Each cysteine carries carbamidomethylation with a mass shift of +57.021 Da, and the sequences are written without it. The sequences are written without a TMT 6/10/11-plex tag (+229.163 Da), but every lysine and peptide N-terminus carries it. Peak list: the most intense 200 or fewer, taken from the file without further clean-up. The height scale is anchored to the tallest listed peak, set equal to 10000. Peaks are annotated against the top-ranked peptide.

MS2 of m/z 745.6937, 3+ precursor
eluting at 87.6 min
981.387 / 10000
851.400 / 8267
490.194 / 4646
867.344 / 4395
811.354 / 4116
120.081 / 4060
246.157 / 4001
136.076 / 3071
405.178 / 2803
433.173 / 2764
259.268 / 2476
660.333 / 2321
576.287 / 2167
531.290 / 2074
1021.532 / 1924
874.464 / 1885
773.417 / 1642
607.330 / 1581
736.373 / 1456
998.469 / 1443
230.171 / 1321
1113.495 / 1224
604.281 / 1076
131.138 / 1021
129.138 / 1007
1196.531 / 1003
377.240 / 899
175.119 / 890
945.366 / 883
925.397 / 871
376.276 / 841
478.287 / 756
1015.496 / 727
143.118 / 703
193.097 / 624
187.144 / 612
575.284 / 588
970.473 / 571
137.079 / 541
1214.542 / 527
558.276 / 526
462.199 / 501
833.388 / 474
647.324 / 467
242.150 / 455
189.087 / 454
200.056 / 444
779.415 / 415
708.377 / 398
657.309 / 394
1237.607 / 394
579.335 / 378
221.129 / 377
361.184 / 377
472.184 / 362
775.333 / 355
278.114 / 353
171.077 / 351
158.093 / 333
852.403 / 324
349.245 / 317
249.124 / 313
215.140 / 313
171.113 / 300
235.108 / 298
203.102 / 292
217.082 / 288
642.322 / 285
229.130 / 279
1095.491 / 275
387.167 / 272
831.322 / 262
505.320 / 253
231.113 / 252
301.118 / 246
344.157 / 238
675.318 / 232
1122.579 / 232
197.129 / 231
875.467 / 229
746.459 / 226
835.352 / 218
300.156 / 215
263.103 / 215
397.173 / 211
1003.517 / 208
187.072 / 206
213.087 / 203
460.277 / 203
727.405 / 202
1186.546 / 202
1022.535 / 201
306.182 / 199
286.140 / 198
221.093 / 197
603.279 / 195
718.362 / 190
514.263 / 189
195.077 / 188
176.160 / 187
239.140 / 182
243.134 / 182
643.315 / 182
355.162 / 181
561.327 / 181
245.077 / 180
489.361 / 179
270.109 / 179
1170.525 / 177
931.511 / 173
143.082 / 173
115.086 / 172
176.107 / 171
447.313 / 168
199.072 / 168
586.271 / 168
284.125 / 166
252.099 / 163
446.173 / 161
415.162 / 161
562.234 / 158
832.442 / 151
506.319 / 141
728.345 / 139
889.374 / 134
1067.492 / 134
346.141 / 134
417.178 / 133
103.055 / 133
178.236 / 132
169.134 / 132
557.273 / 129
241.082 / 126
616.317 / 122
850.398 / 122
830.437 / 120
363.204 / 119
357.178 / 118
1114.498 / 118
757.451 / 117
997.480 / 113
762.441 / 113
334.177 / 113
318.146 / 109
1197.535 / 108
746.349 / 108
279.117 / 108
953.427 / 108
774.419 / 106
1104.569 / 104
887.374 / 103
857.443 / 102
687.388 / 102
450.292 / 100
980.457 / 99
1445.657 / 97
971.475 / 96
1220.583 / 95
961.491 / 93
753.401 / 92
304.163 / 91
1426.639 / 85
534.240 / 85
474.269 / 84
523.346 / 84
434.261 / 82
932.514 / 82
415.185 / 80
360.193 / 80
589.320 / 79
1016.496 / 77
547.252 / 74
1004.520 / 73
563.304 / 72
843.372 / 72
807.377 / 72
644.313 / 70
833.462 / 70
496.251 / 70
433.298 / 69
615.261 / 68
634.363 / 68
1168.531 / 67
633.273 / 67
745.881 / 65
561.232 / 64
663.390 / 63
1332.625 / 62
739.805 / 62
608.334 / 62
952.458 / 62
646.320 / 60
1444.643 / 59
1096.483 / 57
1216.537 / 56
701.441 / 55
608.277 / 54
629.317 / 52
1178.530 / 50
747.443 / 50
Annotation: 175.119 = y1 +R | 246.157 = y2 +A | 361.184 = y3 +D | 474.269 = y4 +L | 531.290 = y5 +G | 660.333 = y6 +E | 773.417 = y7 +I | 874.464 = y8 +T | 1021.532 = y9 +F | 1122.579 = y10 +T | 1237.607 = y11 +N[Deamidated] | 377.240 = b1 +F | 478.287 = b2 +T | 607.330 = b3 +E | 736.373 = b4 +E | 851.400 = b5 +D | 998.469 = b6 +F | 1113.495 = b7 +N[Deamidated] | 1214.542 = b8 +T | 158.093 = y1-NH3 | 229.130 = y2-NH3 | 344.157 = y3-NH3 | 514.263 = y5-NH3 | 642.322 = y6-H2O | 857.443 = y8-NH3 | 1003.517 = y9-H2O | 1104.569 = y10-H2O | 1220.583 = y11-NH3 | 460.277 = b2-H2O | 589.320 = b3-H2O | 718.362 = b4-H2O | 833.388 = b5-H2O | 980.457 = b6-H2O | 1095.491 = b7-H2O | 1196.531 = b8-H2O | 1444.643 = b10-H2O | 349.245 = a1 | 450.292 = a2 | 579.335 = a3 | 708.377 = a4 | 970.473 = a6 | 1186.546 = a8 | 143.118 = internal-GL-CO | 171.113 = internal-GL | 187.072 = internal-EG | 187.144 = internal-TI-CO | 189.087 = internal-N[Deamidated]T-CO | 197.129 = internal-TI-H2O | 199.072 = internal-N[Deamidated]T-H2O | 215.140 = internal-TI | 217.082 = internal-N[Deamidated]T | 221.129 = internal-TF-CO | 231.113 = internal-TF-H2O | 235.108 = internal-DF-CO | 243.134 = internal-IE | 245.077 = internal-ED | 249.124 = internal-TF | 263.103 = internal-DF | 286.140 = internal-GLD | 300.156 = internal-IEG | 357.178 = internal-GLDA | 415.185 = internal-EGLD | 120.081 = immonium F | 230.171 = cleaved tag | 129.138 = reporter ion | 131.138 = reporter ion | 608.334 = b3 isotope | 774.419 = y7 isotope | 852.403 = b5 isotope | 875.467 = y8 isotope | 971.475 = a6 isotope | 1004.520 = y9-H2O isotope | 1022.535 = y9 isotope | 1114.498 = b7 isotope | 1197.535 = b8-H2O isotope | 1445.657 = b10-H2O isotope
Hits:
* FTEEDFN[Deamidated]TFTIEGLDAR: 99%
Modifications: deamidation on N7
Precursor error: +0.5 ppm
Bond coverage: 16 of 16
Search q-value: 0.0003
Protein: UPF0637 protein YktB (yktB, Q45498)
Residues: 6-22
Organism: Bacillus subtilis
Order not fixed by the main ion series: none

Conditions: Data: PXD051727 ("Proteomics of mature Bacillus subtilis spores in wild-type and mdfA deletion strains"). Species: Bacillus subtilis PY79. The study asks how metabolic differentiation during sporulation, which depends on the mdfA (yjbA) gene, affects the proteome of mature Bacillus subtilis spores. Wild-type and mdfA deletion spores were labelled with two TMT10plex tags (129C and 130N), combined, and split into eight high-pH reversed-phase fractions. Sample conditions: strain: PY79; material: mature spores; extract: high pH reversed-phase peptide fraction; fraction: 1. Proteins were digested with trypsin. What were the spectra measured on? Orbitrap Fusion.